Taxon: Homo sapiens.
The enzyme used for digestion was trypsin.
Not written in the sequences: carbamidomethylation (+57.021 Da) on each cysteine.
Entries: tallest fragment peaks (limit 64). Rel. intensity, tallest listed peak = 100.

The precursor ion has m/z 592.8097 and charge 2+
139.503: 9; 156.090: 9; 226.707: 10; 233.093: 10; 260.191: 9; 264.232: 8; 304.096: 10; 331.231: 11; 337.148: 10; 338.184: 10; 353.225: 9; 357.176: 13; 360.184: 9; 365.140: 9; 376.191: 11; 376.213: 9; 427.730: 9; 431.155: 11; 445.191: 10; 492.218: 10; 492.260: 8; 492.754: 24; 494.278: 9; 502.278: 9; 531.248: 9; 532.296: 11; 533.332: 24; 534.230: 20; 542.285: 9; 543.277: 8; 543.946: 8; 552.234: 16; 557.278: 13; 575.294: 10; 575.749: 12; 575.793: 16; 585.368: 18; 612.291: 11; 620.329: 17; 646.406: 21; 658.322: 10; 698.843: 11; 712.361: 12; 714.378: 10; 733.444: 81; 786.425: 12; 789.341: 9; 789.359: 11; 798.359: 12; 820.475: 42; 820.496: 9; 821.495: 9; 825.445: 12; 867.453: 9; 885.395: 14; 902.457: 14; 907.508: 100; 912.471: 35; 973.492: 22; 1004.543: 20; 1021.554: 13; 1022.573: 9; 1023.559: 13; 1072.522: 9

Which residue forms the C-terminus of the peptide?
K (lysine).

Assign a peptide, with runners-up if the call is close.
* YNSSSISSVLK 99%

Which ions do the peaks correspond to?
{"907.51": "y9", "733.44": "y7", "820.48": "y8", "533.33": "y5", "646.41": "y6", "1004.54": "y10-NH3", "1021.55": "y10", "337.15": "a3", "365.14": "b3", "502.28": "y10-H2O²⁺"}

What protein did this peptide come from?
RNA-binding protein FXR2 (FXR2, P51116), residues 502 to 512.